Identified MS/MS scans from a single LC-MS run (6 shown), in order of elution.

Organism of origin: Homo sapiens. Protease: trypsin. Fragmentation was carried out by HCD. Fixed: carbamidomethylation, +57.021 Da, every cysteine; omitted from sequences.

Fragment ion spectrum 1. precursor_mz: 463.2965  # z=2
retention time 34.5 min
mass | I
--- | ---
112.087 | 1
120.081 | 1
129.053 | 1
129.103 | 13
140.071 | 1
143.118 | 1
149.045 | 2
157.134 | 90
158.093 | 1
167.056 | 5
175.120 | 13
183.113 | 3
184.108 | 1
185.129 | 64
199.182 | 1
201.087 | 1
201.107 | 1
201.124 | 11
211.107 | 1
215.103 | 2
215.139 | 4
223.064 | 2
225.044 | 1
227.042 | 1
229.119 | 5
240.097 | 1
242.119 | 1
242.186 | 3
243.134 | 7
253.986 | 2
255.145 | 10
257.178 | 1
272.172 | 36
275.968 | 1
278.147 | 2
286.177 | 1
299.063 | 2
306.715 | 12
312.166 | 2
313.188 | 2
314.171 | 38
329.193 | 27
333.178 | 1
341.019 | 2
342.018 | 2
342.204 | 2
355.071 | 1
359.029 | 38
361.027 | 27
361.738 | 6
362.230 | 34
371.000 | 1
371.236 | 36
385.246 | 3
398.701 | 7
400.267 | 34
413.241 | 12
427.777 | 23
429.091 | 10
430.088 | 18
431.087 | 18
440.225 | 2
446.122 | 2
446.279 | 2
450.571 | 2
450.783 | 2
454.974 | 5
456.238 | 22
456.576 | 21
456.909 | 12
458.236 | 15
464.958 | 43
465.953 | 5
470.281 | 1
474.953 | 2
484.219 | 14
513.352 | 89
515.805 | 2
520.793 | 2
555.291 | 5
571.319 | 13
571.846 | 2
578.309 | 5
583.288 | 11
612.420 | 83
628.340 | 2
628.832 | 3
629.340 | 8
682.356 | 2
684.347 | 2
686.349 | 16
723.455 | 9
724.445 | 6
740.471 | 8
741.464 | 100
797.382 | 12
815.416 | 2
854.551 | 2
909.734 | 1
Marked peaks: 175.120 -> y1, 272.172 -> y2, 400.267 -> y3, 513.352 -> y4, 257.178 -> y4^2, 612.420 -> y5, 306.715 -> y5^2, 741.464 -> y6, 371.236 -> y6^2, 854.551 -> y7, 427.777 -> y7^2, 185.129 -> b2, 314.171 -> b3, 413.241 -> b4, 158.093 -> y1-NH3, 255.145 -> y2-NH3, 157.134 -> a2, 286.177 -> a3, 385.246 -> a4, 201.124 -> Q[+0.9840]V-CO internal, 215.139 -> LQ[+0.9840]-CO internal, 229.119 -> Q[+0.9840]V internal, 242.186 -> LK internal, 243.134 -> LQ[+0.9840] internal, 342.204 -> LQ[+0.9840]V internal, 112.087 -> imm R-NH3
Match: ALQ[+0.9840]VLKPR (prob. 99%)
Modifications: deamidation on Q3 | Cleavages seen: 7 of 7

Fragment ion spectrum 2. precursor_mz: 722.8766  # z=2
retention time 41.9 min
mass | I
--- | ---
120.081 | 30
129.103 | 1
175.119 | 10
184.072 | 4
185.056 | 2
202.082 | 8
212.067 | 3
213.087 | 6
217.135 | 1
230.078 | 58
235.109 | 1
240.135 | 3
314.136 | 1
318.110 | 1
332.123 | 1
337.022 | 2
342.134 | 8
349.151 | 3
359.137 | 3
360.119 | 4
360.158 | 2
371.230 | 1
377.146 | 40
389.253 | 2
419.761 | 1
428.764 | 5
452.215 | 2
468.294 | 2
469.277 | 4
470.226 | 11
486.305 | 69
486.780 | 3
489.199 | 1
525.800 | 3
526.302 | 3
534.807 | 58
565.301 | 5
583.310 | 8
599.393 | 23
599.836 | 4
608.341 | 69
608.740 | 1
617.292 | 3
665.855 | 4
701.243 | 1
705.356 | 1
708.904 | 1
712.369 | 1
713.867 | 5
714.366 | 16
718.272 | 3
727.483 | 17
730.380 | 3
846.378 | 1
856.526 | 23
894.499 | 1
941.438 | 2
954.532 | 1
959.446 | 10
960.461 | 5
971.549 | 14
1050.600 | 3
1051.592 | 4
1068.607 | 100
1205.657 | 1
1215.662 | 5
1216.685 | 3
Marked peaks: 175.119 -> y1, 389.253 -> y3, 486.305 -> y4, 599.393 -> y5, 727.483 -> y6, 856.526 -> y7, 428.764 -> y7^2, 971.549 -> y8, 1068.607 -> y9, 534.807 -> y9^2, 608.341 -> y10^2, 665.855 -> y11^2, 230.078 -> b2, 377.146 -> b3, 718.272 -> b6, 959.446 -> b8, 468.294 -> y4-H2O, 469.277 -> y4-NH3, 419.761 -> y7-H2O^2, 954.532 -> y8-NH3, 1050.600 -> y9-H2O, 525.800 -> y9-H2O^2, 212.067 -> b2-H2O, 359.137 -> b3-H2O, 360.119 -> b3-NH3, 701.243 -> b6-NH3, 941.438 -> b8-H2O, 202.082 -> a2, 349.151 -> a3, 713.867 -> precursor-H2O^2, 714.366 -> precursor-NH3^2, 213.087 -> PD internal, 360.158 -> DFP internal, 371.230 -> EKI internal, 470.226 -> PDEK internal, 489.199 -> FPDE internal, 583.310 -> PDEKI internal, 120.081 -> imm F, 526.302 -> y9-H2O^2 iso1
Match: NDFPDEKIPTLR (prob. 99%)
Modifications: none | Cleavages seen: 10 of 11

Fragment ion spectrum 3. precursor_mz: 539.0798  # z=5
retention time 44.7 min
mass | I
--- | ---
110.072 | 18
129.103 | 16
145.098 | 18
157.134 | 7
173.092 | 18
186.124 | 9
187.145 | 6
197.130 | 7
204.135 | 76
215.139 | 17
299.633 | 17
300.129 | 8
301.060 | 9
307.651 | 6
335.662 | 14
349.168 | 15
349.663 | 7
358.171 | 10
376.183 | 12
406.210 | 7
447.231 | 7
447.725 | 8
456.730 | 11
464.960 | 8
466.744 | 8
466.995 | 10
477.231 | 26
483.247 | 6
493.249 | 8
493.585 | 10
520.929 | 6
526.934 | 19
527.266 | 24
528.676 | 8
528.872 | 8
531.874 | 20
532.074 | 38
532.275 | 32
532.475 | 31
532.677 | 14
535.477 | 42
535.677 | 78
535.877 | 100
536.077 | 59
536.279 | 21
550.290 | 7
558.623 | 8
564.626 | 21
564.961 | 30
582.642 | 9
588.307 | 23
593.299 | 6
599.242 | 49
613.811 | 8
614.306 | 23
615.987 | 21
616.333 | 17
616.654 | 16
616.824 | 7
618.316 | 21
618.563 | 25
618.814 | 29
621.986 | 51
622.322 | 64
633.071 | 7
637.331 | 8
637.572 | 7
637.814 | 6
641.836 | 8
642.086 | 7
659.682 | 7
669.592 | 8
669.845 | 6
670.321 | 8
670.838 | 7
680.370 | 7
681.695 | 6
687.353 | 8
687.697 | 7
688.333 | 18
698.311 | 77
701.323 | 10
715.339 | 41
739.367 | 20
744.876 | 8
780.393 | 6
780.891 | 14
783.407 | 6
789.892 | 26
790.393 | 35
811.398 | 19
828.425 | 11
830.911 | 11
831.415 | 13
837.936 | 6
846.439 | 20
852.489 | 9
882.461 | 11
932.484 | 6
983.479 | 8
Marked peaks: 204.135 -> y2, 376.183 -> y4, 477.231 -> y5, 307.651 -> y6^2, 701.323 -> y7, 670.838 -> y12^2, 739.367 -> y13^2, 493.249 -> y13^3, 789.892 -> y14^2, 526.934 -> y14^3, 846.439 -> y15^2, 564.626 -> y15^3, 588.307 -> y16^3, 932.484 -> y17^2, 621.986 -> y17^3, 659.682 -> y18^3, 715.339 -> b6, 358.171 -> b6^2, 828.425 -> b7, 129.103 -> y1-H2O, 186.124 -> y2-H2O, 780.891 -> y14-H2O^2, 599.242 -> b5-NH3, 299.633 -> b5-H2O^2, 300.129 -> b5-NH3^2, 698.311 -> b6-NH3, 349.168 -> b6-H2O^2, 349.663 -> b6-NH3^2, 811.398 -> b7-NH3, 456.730 -> b8-NH3^2, 983.479 -> b9-NH3, 535.477 -> precursor-H2O^5, 535.677 -> precursor-NH3^5, 145.098 -> TA-CO internal, 173.092 -> TA internal, 187.145 -> IT-CO internal, 197.130 -> IT-H2O internal, 215.139 -> IT internal, 110.072 -> imm H, 493.585 -> y13^3 iso1, 527.266 -> y14^3 iso1, 535.877 -> precursor-NH3^5 iso1, 536.077 -> precursor-NH3^5 iso2, 536.279 -> precursor-NH3^5 iso3, 564.961 -> y15^3 iso1, 622.322 -> y17^3 iso1, 790.393 -> y14^2 iso1
Match: QTDRDVITALTHRPWSLSHTGDGK (prob. 99%)
Modifications: none | Cleavages seen: 12 of 23

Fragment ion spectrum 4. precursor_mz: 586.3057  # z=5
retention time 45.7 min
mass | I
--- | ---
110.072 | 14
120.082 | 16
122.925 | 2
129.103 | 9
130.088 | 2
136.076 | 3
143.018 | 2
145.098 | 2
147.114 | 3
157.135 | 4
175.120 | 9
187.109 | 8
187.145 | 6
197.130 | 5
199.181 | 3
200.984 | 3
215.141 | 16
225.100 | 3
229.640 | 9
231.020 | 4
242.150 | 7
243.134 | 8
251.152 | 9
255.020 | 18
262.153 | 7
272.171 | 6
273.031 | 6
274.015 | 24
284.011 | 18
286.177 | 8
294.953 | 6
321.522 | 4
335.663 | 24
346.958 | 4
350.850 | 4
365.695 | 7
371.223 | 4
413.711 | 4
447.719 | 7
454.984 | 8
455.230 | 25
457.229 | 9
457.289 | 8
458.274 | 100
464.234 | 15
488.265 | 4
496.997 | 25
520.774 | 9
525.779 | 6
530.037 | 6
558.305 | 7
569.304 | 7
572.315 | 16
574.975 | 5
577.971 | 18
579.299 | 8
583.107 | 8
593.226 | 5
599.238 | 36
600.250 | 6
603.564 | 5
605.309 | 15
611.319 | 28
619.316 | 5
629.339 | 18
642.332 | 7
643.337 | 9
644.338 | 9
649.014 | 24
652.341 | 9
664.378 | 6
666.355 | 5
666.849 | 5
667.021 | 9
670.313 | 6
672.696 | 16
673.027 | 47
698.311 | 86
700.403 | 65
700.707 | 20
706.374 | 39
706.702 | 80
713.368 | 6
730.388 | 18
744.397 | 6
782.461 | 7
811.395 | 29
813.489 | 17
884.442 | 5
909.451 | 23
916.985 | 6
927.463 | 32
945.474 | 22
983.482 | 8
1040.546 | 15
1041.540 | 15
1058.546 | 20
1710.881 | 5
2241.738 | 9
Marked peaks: 175.120 -> y1, 272.171 -> y2, 457.289 -> y4, 572.315 -> y5, 629.339 -> y6, 730.388 -> y7, 365.695 -> y7^2, 611.319 -> y16^3, 649.014 -> y17^3, 672.696 -> y18^3, 706.374 -> y19^3, 599.238 -> b5, 698.311 -> b6, 811.395 -> b7, 983.482 -> b9, 713.368 -> y7-NH3, 525.779 -> y10-NH3^2, 447.719 -> b8-H2O^2, 670.313 -> a6, 286.177 -> ITA internal, 110.072 -> imm H, 706.702 -> y19^3 iso1
Match: [-17.0265]-QTDRDVITALTHRPWSLSHTGDGKPR (prob. 90%)
Modifications: cyclisation to pyroglutamate on the N-terminus | Cleavages seen: 12 of 25

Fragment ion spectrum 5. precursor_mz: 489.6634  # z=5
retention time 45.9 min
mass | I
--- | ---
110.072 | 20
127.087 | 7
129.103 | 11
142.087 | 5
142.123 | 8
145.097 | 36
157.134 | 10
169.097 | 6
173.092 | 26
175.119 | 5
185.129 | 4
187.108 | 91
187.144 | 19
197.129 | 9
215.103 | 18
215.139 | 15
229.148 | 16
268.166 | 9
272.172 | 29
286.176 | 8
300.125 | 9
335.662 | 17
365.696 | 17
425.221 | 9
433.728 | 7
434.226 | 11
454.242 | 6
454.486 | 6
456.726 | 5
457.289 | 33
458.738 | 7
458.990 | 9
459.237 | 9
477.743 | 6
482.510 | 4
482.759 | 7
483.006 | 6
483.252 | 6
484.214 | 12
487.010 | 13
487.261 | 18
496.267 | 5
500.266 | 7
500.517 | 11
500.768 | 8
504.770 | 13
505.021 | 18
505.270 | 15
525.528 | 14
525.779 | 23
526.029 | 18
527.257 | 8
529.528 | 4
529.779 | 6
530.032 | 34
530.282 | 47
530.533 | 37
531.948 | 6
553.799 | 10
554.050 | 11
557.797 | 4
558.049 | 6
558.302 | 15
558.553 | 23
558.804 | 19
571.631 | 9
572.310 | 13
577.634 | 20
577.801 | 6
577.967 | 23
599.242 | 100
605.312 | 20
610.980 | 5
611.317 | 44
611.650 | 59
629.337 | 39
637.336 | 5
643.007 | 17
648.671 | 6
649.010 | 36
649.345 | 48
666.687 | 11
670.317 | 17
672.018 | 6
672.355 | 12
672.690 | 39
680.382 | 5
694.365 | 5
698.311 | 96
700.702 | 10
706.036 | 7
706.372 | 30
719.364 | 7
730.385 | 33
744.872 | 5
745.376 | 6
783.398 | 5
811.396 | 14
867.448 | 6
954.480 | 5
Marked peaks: 175.119 -> y1, 272.172 -> y2, 457.289 -> y4, 229.148 -> y4^2, 572.310 -> y5, 629.337 -> y6, 730.385 -> y7, 365.696 -> y7^2, 867.448 -> y8, 434.226 -> y8^2, 954.480 -> y9, 477.743 -> y9^2, 577.801 -> y11^2, 719.364 -> y13^2, 531.948 -> y14^3, 577.634 -> y15^3, 611.317 -> y16^3, 649.010 -> y17^3, 672.690 -> y18^3, 706.372 -> y19^3, 215.103 -> b2, 425.221 -> y8-H2O^2, 637.336 -> b11-NH3^2, 187.108 -> a2, 268.166 -> ITA-H2O internal, 286.176 -> ITA internal, 110.072 -> imm H, 577.967 -> y15^3 iso1, 611.650 -> y16^3 iso1, 649.345 -> y17^3 iso1
Match: DVITALTHRPWSLSHTGDGKPR (prob. 99%)
Modifications: none | Cleavages seen: 17 of 21

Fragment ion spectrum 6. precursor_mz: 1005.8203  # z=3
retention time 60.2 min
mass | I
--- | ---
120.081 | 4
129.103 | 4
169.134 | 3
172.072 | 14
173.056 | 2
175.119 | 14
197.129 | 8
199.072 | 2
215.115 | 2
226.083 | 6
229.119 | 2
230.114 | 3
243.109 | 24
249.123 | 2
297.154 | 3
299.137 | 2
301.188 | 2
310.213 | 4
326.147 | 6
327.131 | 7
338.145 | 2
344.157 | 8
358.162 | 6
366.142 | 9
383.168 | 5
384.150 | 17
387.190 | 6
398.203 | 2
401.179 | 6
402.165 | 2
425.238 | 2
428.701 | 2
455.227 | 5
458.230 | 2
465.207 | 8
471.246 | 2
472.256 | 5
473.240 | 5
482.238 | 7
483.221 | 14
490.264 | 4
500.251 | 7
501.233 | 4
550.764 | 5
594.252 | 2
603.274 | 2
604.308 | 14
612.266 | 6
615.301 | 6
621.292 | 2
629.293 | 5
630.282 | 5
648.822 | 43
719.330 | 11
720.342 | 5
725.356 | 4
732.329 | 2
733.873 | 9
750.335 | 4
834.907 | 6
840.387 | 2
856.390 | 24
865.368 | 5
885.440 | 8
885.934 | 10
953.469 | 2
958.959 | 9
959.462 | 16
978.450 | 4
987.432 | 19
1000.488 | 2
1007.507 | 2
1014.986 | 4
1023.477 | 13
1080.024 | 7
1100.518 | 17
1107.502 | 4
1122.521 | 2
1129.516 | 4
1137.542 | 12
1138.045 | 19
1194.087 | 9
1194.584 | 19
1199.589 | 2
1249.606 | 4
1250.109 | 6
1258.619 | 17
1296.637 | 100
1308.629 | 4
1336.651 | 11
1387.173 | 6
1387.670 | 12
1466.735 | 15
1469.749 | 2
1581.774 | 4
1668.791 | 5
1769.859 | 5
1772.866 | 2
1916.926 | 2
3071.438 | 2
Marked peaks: 175.119 -> y1, 490.264 -> y4, 604.308 -> y5, 719.330 -> y6, 856.390 -> y7, 428.701 -> y7^2, 987.432 -> y8, 1100.518 -> y9, 550.764 -> y9^2, 1199.589 -> y10, 1296.637 -> y11, 648.822 -> y11^2, 1466.735 -> y13, 733.873 -> y13^2, 1581.774 -> y14, 1668.791 -> y15, 834.907 -> y15^2, 1769.859 -> y16, 885.440 -> y16^2, 1916.926 -> y17, 958.959 -> y17^2, 1023.477 -> y18^2, 1080.024 -> y19^2, 1137.542 -> y20^2, 1194.087 -> y21^2, 1258.619 -> y22^2, 1336.651 -> y24^2, 1387.173 -> y25^2, 172.072 -> b2, 243.109 -> b3, 344.157 -> b4, 401.179 -> b5, 500.251 -> b6, 629.293 -> b7, 472.256 -> y4-H2O, 473.240 -> y4-NH3, 1014.986 -> y18-NH3^2, 1249.606 -> y22-H2O^2, 1250.109 -> y22-NH3^2, 226.083 -> b3-NH3, 326.147 -> b4-H2O, 327.131 -> b4-NH3, 383.168 -> b5-H2O, 384.150 -> b5-NH3, 482.238 -> b6-H2O, 483.221 -> b6-NH3, 612.266 -> b7-NH3, 725.356 -> b8-NH3, 840.387 -> b9-NH3, 953.469 -> b10-NH3, 215.115 -> a3, 169.134 -> PV-CO internal, 173.056 -> DG internal, 197.129 -> PV internal, 229.119 -> VE internal, 230.114 -> GAT internal, 249.123 -> FT internal, 310.213 -> IPV internal, 358.162 -> ELD internal, 387.190 -> TGVE internal, 471.246 -> ELDI internal, 120.081 -> imm F, 959.462 -> y17^2 iso1, 1138.045 -> y20^2 iso1, 1194.584 -> y21^2 iso1, 1387.670 -> y25^2 iso1
Match: NGATGVELDIEFTSDGIPVLMHDNTVDR (prob. 99%)
Modifications: none | Cleavages seen: 23 of 27